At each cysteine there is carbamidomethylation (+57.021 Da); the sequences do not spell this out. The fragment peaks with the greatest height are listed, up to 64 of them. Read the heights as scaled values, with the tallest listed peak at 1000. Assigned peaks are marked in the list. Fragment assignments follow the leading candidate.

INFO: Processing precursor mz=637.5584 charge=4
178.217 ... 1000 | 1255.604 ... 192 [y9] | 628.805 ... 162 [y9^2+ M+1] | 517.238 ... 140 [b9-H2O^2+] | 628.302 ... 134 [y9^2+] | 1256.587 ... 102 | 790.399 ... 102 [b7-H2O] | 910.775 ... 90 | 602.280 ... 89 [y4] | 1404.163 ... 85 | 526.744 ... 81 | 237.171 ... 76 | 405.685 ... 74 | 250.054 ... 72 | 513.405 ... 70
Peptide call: EDKIHNAENIQPGEQK[+114.0429]YEYK
Certainty: 0.60

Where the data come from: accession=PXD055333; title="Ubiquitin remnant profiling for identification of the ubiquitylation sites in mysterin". Sampled organism(s): Homo sapiens. Sample conditions: strain: HEK293T; material: cells; genotype: mysterin RZ finger mutant (H4509A) overexpression; extract: K-ε-GG ubiquitin remnant peptide enrichment. Cleaved with trypsin. Spectra were recorded on Orbitrap Fusion Lumos using HCD fragmentation.